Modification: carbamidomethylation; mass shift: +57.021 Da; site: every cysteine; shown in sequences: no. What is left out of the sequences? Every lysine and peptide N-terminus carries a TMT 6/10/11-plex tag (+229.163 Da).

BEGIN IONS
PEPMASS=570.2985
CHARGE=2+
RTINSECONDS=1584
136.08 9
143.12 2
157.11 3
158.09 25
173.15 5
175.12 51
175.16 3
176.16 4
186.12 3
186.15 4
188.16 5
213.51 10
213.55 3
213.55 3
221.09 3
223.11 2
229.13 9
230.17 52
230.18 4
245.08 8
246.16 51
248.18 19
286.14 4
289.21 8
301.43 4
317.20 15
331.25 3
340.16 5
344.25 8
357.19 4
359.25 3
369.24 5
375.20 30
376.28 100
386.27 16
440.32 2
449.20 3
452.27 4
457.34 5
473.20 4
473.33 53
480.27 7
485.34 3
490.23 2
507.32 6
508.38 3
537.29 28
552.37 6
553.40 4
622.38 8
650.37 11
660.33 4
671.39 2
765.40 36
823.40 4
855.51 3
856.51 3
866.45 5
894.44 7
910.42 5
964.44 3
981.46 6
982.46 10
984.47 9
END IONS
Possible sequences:
- SYGIDEAR (confidence 0.99)
Chemical formula: C46[13C]4H79N12[15N]O17
Theoretical neutral mass: 1138.5821 Da
Share of listed intensity explained: 54%
Backbone bonds with an ion: 7 of 7
Marked peaks:
m/z 230.17: whole tag
m/z 175.12: y1
m/z 246.16: y2
m/z 765.40: b5
m/z 375.20: y3
m/z 537.29: b3
m/z 158.09: y1-NH3
m/z 317.20: b1
m/z 650.37: b4
m/z 136.08: imm Y
m/z 229.13: y2-NH3
m/z 289.21: a1
m/z 245.08: int. DE
m/z 622.38: a4
m/z 480.27: b2
m/z 894.44: b6
m/z 866.45: a6
m/z 823.40: y7
m/z 452.27: a2
m/z 473.20: y4-NH3
m/z 660.33: y6
m/z 357.19: y3-H2O
m/z 286.14: int. GID
m/z 449.20: int. YGID
m/z 157.11: y1-H2O
m/z 221.09: int. YG
m/z 490.23: y4

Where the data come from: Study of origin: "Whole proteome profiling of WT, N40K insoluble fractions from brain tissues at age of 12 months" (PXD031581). The sample was sourced from Mus musculus. Sample conditions: run type: fraction series; material: hippocampus; time: 12 months of age; extract: RIPA-insoluble fraction (8 M urea, 2% SDS); tmt mix: wild type and N40K transgenic; fraction: 25. Proteolytic enzyme: trypsin. Acquired on Q Exactive HF with HCD.